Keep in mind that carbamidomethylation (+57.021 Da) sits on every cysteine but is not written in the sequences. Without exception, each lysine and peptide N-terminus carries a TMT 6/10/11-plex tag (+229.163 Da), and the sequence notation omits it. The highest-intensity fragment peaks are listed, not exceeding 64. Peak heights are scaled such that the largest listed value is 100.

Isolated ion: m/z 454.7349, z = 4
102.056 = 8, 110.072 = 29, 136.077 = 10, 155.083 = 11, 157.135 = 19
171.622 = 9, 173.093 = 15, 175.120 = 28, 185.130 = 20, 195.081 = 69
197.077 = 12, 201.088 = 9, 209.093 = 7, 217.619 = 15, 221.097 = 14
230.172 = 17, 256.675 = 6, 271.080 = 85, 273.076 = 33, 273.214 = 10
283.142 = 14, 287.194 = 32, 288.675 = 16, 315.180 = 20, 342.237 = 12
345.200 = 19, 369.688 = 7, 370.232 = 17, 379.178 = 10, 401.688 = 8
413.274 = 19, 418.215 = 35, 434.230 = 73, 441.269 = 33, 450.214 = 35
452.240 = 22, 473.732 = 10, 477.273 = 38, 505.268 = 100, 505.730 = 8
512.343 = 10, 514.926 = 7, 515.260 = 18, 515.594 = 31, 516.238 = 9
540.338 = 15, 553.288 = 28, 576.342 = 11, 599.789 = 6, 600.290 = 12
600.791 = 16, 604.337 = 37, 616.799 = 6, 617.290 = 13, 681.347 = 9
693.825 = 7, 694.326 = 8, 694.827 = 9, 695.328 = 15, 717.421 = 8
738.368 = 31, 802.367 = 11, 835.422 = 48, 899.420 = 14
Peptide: GM(ox)AVLAEPGQTHGM(ox)R (confidence 0.99)
Modifications: oxidation on M2 and oxidation on M14
Monoisotopic mass: 1814.8970 Da
Backbone bonds with an ion: 11 of 14
Taxon: Desulfitobacterium hafniense
Stretches of unproven order: A6-E7, G9-Q10, G13-M14
Matched peaks:
175.120,y(1)
379.178,y(3)
516.238,y(4)
617.290,y(5)
802.367,y(7)
401.688,y(7)^2
899.420,y(8)
450.214,y(8)^2
287.194,b(1)
434.230,b(2)
505.268,b(3)
604.337,b(4)
717.421,b(5)
315.180,y(3)-CH4SO
452.240,y(4)-CH4SO
553.288,y(5)-CH4SO
681.347,y(6)-CH4SO
738.368,y(7)-CH4SO
369.688,y(7)-CH4SO^2
835.422,y(8)-CH4SO
418.215,y(8)-CH4SO^2
505.730,y(9)-H2O^2
370.232,b(2)-CH4SO
441.269,b(3)-CH4SO
540.338,b(4)-CH4SO
477.273,a(3)
576.342,a(4)
283.142,PGQ internal
102.056,immonium E
110.072,immonium H
230.172,cleaved tag

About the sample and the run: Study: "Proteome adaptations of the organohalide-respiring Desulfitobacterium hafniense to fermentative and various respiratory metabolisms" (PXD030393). Source species: Desulfitobacterium hafniense DCB-2. Conditions of this sample: strain: DCB-2; material: cells; extract: OFF-Gel peptide fraction; fraction: 10. Proteolysis: trypsin. Instrument: Orbitrap Fusion Lumos (fragmentation by HCD).